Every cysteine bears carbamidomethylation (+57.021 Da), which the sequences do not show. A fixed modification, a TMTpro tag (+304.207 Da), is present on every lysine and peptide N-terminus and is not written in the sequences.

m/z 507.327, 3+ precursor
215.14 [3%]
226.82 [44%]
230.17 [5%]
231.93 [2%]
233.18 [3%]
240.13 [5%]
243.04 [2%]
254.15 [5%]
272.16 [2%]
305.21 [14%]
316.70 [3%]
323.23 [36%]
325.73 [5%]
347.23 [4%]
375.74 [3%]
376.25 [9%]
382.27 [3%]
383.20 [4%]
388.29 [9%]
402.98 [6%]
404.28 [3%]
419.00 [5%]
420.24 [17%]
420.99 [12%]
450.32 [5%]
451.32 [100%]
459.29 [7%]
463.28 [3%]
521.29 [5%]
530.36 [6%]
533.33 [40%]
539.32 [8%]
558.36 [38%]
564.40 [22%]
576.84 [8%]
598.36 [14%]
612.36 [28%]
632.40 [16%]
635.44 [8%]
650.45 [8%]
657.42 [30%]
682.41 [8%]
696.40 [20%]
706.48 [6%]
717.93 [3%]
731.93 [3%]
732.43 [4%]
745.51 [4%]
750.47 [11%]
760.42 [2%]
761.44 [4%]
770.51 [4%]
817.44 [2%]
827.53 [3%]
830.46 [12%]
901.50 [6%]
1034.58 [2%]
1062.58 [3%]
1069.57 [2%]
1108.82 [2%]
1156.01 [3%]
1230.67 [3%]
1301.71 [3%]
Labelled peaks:
305.21 → tag ion
347.23 → y3 2+
375.74 → y4 2+
376.25 → b1
451.32 → y1
530.36 → a3
558.36 → b3
564.40 → y2
750.47 → y4
770.51 → b5
827.53 → b6
Ranked matches:
1. AS(-h2o)LLVGEIK	70%
Observed mass: 1518.959 Da

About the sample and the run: Proteolysis: trypsin. Source instrument: Orbitrap Fusion Lumos.